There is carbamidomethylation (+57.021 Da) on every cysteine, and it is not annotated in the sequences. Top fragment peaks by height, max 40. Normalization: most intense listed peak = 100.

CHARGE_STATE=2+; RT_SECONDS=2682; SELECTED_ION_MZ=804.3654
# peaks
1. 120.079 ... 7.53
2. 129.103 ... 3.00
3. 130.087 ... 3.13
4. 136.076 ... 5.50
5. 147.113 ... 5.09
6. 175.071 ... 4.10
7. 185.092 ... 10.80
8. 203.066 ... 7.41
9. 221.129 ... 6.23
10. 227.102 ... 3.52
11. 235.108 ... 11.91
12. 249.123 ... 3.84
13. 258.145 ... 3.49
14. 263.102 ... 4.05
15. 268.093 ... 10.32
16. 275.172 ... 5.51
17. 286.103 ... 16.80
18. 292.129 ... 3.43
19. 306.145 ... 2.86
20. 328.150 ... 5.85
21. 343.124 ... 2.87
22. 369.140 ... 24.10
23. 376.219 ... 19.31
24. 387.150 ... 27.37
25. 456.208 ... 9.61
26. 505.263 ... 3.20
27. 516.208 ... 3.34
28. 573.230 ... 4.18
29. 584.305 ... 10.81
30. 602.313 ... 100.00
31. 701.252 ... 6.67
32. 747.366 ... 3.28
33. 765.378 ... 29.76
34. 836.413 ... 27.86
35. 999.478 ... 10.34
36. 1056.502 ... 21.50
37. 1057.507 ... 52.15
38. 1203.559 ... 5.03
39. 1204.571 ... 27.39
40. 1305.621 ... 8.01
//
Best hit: DSTTFGYAYPETQK
How sure: 0.99
Competing matches: -
Mods: none | Calculated mass: 1606.7151 Da | Error: +0.7 ppm | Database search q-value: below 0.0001 | Observed mass: 1606.716 Da
Peak identities:
602.31: y5
765.38: y6
836.41: y7
387.15: b4-H2O
1056.50: y9
376.22: y3
286.10: b3-H2O
235.11: int(YA)
584.31: y5-H2O
999.48: y8
456.21: int(PETQ)
120.08: F immonium
203.07: b2
221.13: int(TF-CO)
328.15: int(PET)
275.17: y2
136.08: Y immonium
147.11: y1
1203.56: y10
175.07: a2
249.12: int(TF)
227.10: int(PE)
258.15: y2-NH3
292.13: int(GYA)
747.37: y6-H2O
505.26: y4
130.09: y1-NH3
129.10: y1-H2O
306.15: int(TFG)

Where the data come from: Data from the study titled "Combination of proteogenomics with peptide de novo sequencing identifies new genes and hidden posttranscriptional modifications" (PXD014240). Biological source: Sordaria macrospora. The sample: strain: R19027 (wild type); genotype: wild type; genome: PRJNA391581; material: mycelium; time: 7 days; medium: BMM liquid medium; method: trypsin digestion, pH 8. The proteins underwent trypsin digestion.